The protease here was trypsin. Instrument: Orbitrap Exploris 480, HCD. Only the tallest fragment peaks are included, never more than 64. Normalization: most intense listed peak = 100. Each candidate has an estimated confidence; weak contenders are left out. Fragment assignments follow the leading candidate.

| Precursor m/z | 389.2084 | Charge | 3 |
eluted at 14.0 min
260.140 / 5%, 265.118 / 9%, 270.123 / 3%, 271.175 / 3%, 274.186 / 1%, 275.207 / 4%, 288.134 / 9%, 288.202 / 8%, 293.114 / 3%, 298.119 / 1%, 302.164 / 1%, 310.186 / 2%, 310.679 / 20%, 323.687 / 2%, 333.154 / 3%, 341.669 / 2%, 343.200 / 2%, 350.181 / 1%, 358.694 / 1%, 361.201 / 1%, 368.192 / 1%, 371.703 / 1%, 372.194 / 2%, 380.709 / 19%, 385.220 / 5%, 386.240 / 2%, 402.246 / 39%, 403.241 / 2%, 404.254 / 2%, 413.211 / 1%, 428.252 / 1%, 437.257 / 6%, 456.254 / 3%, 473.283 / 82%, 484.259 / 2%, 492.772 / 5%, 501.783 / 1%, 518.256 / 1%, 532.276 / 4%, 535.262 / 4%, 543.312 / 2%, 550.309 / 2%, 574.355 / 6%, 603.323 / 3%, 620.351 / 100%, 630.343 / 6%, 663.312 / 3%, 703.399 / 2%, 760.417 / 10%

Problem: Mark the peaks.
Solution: 275.207 (y2), 404.254 (y3), 574.355 (y5), 703.399 (y6), 760.417 (y7), 380.709 (y7^2+), 437.257 (y8^2+), 501.783 (y9^2+), 293.114 (b2), 386.240 (y3-H2O), 343.200 (y6-H2O^2+), 371.703 (y7-H2O^2+), 372.194 (y7-NH3^2+), 428.252 (y8-H2O^2+), 492.772 (y9-H2O^2+), 265.118 (a2)

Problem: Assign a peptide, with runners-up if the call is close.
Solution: YELGEGIEKK, 99%

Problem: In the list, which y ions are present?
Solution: y2, y3, y5, y6, y7, y8 and y9.

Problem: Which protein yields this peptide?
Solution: Elongation factor Ts (tsf, Q1D1I0), residues 193 to 202.

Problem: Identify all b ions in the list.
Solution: b2.